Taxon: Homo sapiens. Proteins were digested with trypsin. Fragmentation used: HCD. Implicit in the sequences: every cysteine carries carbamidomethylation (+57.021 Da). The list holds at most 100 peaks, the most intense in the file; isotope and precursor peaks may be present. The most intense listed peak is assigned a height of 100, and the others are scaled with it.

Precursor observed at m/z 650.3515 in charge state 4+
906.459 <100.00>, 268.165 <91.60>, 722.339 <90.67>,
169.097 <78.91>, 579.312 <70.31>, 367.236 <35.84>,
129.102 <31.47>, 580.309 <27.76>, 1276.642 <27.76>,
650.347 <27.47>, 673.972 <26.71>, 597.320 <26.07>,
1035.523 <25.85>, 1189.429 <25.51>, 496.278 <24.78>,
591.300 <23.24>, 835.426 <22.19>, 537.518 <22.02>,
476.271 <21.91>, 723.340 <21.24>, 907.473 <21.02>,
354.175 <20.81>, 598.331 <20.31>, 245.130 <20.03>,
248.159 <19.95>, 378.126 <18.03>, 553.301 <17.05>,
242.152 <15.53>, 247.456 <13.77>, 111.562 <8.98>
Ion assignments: 248.159 = y2; 476.271 = y4; 591.300 = y5; 722.339 = y6; 835.426 = y7; 906.459 = y8; 169.097 = b2; 268.165 = b3; 367.236 = b4; 496.278 = b5; 597.320 = b6; 129.102 = y1-H2O; 579.312 = b6-H2O; 242.152 = internal-QI; 245.130 = internal-LM; 354.175 = internal-PQQ; 723.340 = y6 isotope
Peptide call: PAVVETVTTAKPQQIQALMDEVTK picked at isotope +1 [good]
Chemical formula: C113H193N29O38S
Theoretical neutral mass: 2596.3782 Da
Share of listed intensity explained: 72%
Bond coverage: 11 of 23
Source protein: Methionine--tRNA ligase, cytoplasmic (MARS1, P56192)
Location: 828-851
Species: Homo sapiens
Order taken from the database: P1-A2, V7-Q16, E21-V22, T23-K24